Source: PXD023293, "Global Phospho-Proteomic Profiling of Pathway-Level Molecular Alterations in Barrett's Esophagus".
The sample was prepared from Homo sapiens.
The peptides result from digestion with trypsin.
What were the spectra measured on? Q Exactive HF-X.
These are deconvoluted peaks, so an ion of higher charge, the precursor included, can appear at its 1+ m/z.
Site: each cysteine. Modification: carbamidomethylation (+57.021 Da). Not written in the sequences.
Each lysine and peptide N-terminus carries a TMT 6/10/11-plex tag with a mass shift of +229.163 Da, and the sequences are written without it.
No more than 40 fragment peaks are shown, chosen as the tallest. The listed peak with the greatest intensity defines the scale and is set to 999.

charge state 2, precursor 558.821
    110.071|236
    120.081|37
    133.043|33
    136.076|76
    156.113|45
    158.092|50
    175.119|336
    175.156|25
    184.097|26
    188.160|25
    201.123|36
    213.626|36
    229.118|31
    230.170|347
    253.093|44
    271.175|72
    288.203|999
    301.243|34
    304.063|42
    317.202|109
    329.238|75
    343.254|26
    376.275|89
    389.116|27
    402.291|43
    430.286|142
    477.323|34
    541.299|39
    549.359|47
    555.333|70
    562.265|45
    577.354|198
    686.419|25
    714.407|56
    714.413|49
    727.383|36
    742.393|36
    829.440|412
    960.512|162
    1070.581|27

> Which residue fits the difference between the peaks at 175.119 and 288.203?
The step is 113.084; leucine or isoleucine (L/I) has residue mass 113.084 and matches it.

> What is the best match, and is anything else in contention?
SLFHDIR
Confidence: confident

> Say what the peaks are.
Imm-H (110.071); Imm-F (120.081); y1-NH3 (158.092); y1 (175.119); DI-CO internal (201.123); DI internal (229.118); cleaved tag (230.170); HD internal (253.093); y2-NH3 (271.175); y2 (288.203); b1 (317.202); a2 (402.291); b2 (430.286); a3 (549.359); b3 (577.354); a4 (686.419); b4 (714.413); b5 (829.440)

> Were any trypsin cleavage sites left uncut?
Missed cleavages: none.

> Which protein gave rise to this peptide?
Annexin A10 (ANXA10, Q9UJ72), residues 296 to 302.